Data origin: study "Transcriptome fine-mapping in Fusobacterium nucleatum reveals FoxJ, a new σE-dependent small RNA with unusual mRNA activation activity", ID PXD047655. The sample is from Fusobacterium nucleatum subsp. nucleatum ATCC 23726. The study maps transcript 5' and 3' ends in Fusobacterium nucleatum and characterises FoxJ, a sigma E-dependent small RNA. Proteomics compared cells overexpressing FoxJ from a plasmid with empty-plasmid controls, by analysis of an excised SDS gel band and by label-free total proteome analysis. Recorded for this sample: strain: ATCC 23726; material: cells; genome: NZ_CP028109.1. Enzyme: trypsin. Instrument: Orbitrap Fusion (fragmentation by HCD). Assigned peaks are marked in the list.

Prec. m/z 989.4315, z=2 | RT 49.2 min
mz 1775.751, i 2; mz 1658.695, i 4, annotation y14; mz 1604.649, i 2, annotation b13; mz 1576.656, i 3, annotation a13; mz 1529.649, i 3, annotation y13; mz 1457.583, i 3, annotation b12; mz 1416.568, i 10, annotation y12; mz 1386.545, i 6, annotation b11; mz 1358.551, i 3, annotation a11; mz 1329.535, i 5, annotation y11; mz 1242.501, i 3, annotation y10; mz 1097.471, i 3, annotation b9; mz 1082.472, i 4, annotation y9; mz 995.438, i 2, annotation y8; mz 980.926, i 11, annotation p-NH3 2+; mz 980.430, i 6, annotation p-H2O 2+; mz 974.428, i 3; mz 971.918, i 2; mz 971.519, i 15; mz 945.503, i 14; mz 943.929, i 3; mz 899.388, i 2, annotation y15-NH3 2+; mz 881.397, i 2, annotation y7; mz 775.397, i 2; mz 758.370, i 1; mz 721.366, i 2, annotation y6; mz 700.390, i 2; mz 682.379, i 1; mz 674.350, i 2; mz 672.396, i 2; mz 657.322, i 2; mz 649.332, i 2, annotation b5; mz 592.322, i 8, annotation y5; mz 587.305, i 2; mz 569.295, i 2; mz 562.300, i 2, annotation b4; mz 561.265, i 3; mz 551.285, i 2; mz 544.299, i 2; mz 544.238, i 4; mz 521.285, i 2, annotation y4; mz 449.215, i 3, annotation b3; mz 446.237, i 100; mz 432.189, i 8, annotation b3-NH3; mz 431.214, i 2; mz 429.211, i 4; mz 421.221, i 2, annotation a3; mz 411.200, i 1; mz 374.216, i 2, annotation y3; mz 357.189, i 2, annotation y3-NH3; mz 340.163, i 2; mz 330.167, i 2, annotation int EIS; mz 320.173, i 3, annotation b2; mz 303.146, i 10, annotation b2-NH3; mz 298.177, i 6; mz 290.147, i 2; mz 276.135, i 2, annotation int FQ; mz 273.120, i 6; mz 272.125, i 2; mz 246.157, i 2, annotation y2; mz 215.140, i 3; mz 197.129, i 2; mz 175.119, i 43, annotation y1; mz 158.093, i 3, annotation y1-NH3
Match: YREISSC(+57.02)SNC(+57.02)EAFQAR [99%]
Modifications: carbamidomethylation on C7 and carbamidomethylation on C10; Chemical formula: C80H124N26O29S2; Intensity explained: 47%; Bond coverage: 14 of 15; Protein's organism: Fusobacterium nucleatum; Residues the ladder does not order: Y1-R2